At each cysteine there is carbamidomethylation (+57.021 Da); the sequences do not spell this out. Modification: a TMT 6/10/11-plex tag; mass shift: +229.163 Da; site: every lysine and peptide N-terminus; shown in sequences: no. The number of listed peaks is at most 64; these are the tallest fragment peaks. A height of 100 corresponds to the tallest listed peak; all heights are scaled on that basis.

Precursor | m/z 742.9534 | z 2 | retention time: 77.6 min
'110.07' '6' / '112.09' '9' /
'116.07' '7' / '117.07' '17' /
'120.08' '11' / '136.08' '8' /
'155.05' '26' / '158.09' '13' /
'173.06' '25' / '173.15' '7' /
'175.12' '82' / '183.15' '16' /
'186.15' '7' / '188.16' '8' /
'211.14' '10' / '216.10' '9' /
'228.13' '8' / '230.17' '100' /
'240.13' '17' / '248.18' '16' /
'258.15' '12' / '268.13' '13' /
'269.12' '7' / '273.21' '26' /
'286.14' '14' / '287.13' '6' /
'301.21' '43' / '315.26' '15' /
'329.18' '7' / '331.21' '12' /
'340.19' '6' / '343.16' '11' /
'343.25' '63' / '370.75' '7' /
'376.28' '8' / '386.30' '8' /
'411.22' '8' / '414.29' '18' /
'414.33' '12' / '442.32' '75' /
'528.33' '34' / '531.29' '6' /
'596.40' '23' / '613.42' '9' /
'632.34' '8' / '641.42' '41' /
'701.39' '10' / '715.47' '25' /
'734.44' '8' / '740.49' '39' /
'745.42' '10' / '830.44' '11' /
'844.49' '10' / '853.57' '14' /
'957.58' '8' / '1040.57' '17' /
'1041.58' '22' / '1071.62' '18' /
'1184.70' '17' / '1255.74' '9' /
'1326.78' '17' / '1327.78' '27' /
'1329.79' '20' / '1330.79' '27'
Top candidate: ALNLVLSQIER, secure
PTMs: only the fixed ones | Calculated mass: 1483.8925 Da | Mass error: -0.2 ppm | Cleavages seen: 7 of 10 | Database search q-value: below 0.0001 | Source protein: Protein RecA (recA, Q31RD9) | Position in protein: 15-25 | Protein's organism: Synechococcus elongatus | Order taken from the database: S7-E10
Interpreted peaks: {"230.17": "intact tag", "175.12": "y1", "301.21": "b1", "641.42": "b4", "740.49": "b5", "528.33": "b3", "273.21": "a1", "1071.62": "y9", "414.29": "b2", "1184.70": "y10", "853.57": "b6", "158.09": "y1-NH3", "844.49": "y7", "745.42": "y6", "613.42": "a4", "112.09": "R-NH3 immonium", "632.34": "y5", "734.44": "precursor-NH3^2+", "386.30": "a2", "957.58": "y8", "329.18": "internal LSQ", "287.13": "y2-NH3"}

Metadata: The sample originates from Synechococcus elongatus PCC 7942 = FACHB-805. Proteomic analysis of a Synechococcus elongatus PCC 7942 strain engineered for inducible sucrose secretion, to see how sucrose export changes the proteome. Samples were TMT-labelled and pooled, so the single run holds several conditions mixed together. Conditions of this sample: strain: PCC 7942. Proteolytic enzyme: trypsin. Instrument = Q Exactive HF.